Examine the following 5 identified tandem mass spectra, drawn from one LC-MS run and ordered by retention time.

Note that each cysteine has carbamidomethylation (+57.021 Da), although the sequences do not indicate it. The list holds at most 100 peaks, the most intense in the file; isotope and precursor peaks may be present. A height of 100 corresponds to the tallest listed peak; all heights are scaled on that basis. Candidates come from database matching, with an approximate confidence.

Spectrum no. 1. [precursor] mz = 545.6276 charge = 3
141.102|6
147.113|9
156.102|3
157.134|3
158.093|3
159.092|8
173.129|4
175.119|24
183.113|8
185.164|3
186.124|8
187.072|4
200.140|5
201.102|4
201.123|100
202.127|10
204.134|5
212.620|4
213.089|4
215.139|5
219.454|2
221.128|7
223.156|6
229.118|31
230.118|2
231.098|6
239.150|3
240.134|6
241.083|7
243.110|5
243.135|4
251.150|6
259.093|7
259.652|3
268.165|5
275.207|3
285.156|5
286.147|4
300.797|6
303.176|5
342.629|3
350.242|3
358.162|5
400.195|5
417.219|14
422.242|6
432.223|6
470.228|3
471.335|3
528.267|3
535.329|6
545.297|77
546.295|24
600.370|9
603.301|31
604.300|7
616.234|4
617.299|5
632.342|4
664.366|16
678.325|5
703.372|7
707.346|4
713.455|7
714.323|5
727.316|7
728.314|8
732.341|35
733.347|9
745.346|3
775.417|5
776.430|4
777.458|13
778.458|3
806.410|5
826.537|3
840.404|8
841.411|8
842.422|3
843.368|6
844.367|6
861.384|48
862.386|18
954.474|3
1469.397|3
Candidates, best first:
- QKTEEELLEIM(+15.99)KK 0.99
Modified residues: oxidation on M11
Theoretical neutral mass: 1633.8597 Da
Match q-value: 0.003
Protein match: Liver carboxylesterase 1F (Ces1f, Q64573)
Peak annotations:
147.113	y1
275.207	y2
422.242	y3
535.329	y4
268.165	y4²⁺
664.366	y5
777.458	y6
745.346	b6
259.652	y4-NH3²⁺
600.370	y5-CH4SO
713.455	y6-CH4SO
826.537	y7-CH4SO
239.150	b2-H2O
240.134	b2-NH3
470.228	b4-NH3
727.316	b6-H2O
728.314	b6-NH3
840.404	b7-H2O
954.474	b8-NH3
778.458	y6 13C
841.411	b7-H2O 13C
Looks chimeric with: DLEEWNQR/2 at m/z 545.25, with y1 175.119, b2 229.118, y2 303.176, b3 358.162, y3 417.219, y4 603.301, y5 732.341, y6 861.384

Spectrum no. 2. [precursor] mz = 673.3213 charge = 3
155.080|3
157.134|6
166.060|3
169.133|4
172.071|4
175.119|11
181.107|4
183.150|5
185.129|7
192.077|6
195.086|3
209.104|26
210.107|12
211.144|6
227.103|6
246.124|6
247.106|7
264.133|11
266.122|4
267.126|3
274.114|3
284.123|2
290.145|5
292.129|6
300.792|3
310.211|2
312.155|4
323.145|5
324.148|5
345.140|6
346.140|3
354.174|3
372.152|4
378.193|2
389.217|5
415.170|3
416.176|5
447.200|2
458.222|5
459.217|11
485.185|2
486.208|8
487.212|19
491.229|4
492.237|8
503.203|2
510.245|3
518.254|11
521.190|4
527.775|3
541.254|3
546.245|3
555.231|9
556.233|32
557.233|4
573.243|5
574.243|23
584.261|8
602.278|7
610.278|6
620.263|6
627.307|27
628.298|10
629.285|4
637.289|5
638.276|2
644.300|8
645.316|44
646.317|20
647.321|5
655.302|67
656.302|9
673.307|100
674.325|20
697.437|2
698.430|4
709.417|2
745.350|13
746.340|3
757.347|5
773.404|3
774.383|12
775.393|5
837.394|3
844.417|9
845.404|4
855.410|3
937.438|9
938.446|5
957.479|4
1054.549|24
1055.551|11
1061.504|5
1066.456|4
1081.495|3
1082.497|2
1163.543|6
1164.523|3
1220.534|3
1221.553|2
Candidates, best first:
- LASGGPVDTGPEYQQEVDR 0.99
Modified residues: none
Theoretical neutral mass: 2016.9389 Da
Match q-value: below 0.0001
Protein match: ATP synthase peripheral stalk subunit F6, mitochondrial (Atp5pf, P21571)
Peak annotations:
175.119	y1
290.145	y2
389.217	y3
518.254	y4
774.383	y6
937.438	y7
1163.543	y9
1220.534	y10
845.404	y15²⁺
185.129	b2
855.410	b10
1081.495	b12
628.298	y5-H2O
629.285	y5-NH3
757.347	y6-NH3
602.278	y10-NH3²⁺
837.394	b10-H2O
157.134	a2
775.393	y6 13C
938.446	y7 13C
1082.497	b12 13C

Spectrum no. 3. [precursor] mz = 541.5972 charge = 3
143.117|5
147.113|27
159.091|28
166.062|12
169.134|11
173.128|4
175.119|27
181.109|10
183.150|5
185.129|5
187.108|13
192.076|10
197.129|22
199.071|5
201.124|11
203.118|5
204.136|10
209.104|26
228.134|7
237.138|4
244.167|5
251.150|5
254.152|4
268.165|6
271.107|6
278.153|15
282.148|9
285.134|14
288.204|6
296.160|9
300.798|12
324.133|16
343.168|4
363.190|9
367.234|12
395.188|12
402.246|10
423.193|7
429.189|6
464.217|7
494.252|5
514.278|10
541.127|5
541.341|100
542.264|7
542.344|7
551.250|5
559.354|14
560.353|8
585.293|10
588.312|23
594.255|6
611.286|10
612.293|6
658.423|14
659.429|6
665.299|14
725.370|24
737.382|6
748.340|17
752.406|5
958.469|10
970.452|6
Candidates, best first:
- AHDVQNPLHFGEMK 0.99
Modified residues: none
Theoretical neutral mass: 1621.7671 Da
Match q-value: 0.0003
Protein match: Nuclear pore membrane glycoprotein 210 (Nup210, P11654)
Peak annotations:
147.113	y1
278.153	y2
464.217	y4
611.286	y5
748.340	y6
958.469	y8
209.104	b2
324.133	b3
423.193	b4
551.250	b5
665.299	b6
594.255	y5-NH3
181.109	a2
612.293	y5 13C

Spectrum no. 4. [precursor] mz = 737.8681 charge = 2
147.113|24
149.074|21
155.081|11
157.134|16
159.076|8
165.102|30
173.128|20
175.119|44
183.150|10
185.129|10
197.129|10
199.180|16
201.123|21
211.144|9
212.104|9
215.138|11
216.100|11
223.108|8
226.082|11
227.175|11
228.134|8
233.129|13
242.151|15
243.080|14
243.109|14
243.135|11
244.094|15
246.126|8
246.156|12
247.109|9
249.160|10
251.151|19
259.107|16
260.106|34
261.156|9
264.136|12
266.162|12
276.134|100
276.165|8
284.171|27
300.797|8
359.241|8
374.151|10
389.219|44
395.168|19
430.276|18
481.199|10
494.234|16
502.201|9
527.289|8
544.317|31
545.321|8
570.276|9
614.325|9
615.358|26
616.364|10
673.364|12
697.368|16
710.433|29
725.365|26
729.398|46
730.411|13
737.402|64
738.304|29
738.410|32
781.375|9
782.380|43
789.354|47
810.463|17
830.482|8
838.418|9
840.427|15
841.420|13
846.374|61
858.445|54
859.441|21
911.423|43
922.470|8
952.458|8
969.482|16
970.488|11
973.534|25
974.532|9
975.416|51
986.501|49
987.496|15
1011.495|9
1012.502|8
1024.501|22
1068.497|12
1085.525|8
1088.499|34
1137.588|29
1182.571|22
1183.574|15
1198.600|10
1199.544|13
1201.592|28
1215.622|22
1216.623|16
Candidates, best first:
- MQNQYLNWLHK 0.90
Modified residues: none
Theoretical neutral mass: 1473.7187 Da
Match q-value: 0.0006
Protein match: Arylacetamide deacetylase (Aadac, Q9QZH8)
Peak annotations:
147.113	y1
284.171	y2
697.368	y5
810.463	y6
973.534	y7
1215.622	y9
260.106	b2
374.151	b3
502.201	b4
266.162	y2-H2O
1198.600	y9-NH3
243.080	b2-NH3
974.532	y7 13C
1216.623	y9 13C

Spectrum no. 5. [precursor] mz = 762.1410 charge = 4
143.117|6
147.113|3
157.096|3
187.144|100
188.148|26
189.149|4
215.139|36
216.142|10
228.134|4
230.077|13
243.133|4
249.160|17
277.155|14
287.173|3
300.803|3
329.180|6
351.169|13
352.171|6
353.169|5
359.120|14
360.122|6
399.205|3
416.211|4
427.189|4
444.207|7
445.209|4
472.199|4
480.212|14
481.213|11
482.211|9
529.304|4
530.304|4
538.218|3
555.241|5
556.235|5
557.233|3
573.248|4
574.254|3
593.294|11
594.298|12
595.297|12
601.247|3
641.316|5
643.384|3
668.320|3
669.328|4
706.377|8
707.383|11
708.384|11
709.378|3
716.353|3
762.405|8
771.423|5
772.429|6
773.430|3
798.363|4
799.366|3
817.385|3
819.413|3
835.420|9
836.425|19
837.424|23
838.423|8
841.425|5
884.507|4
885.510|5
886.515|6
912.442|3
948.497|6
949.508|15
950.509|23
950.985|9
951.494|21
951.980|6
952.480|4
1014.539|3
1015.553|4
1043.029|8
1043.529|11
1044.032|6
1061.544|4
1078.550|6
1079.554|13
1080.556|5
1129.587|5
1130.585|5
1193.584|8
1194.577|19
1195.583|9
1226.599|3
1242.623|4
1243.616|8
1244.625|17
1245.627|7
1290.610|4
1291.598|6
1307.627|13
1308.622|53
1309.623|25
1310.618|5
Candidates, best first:
- LYLEGTGINPSPVDLHEQQLSLNQHSR 0.90
Modified residues: none
Theoretical neutral mass: 3044.5316 Da
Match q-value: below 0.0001
Protein match: NAD kinase 2, mitochondrial (Nadk2, Q1HCL7)
Peak annotations:
399.205	y3
641.316	y5
841.425	y7
950.985	y16²⁺
1043.029	y18²⁺
277.155	b2
1242.623	b12
1193.584	y10-NH3
1226.599	y22-H2O²⁺
716.353	b7-H2O
249.160	a2
951.494	y16²⁺ 13C
1043.529	y18²⁺ 13C
1044.032	y18²⁺ 13C2
Looks chimeric with: TLNDELEIIEGM(+15.99)K/2 at m/z 760.88, with y1 147.113, b2 215.139, b3 329.180, y3 351.169, b4 444.207, y4 480.212, b5 573.248, y5 593.294, y6 706.377, y7 835.420

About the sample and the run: Sample origin: Rattus norvegicus. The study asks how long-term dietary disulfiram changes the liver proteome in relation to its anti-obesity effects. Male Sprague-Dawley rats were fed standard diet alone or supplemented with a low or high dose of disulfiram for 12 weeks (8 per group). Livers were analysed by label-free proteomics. Sample details: strain: Sprague-Dawley; material: liver; treatment: none (standard diet alone); dose: 0 mg/kg body weight; medium: standard diet; time: 12 weeks. Digestion was done with trypsin. Recorded with HCD fragmentation (instrument: Q Exactive).